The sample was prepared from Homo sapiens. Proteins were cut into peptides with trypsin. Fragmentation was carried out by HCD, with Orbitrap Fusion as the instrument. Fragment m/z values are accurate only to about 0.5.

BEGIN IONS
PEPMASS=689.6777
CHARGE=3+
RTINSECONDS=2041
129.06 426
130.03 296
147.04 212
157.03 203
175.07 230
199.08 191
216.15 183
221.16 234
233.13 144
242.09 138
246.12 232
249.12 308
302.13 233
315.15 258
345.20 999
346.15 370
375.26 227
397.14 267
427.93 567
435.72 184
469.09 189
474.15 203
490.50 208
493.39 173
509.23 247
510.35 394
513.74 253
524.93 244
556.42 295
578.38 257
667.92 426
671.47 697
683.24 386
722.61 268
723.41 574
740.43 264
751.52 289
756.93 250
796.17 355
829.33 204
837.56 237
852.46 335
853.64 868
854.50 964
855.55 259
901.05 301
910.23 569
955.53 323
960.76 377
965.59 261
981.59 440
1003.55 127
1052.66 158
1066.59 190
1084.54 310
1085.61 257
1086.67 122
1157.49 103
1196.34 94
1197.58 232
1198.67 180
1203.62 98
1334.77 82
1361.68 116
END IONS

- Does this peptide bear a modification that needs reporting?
  Affirmative: oxidation on M1.

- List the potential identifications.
  M[Oxidation]TLDQQHIETPGQNIPTK
Certainty: 0.99

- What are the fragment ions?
  129.06 = y(1)-H2O, 147.04 = y(1), 221.16 = a(2), 249.12 = b(2), 345.20 = y(3), 427.93 = y(8)^2, 435.72 = b(7)^2, 667.92 = y(12)^2, 740.43 = y(7)-NH3, 796.17 = y(14)^2, 853.64 = y(15)^2, 854.50 = y(8), 855.55 = y(8) 13C, 910.23 = y(16)^2, 955.53 = y(9), 960.76 = y(17)^2, 1066.59 = y(10)-H2O, 1084.54 = y(10), 1085.61 = y(10) 13C, 1197.58 = y(11), 1198.67 = y(11) 13C, 1334.77 = y(12)

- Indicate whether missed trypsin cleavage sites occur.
  Missed sites: 0.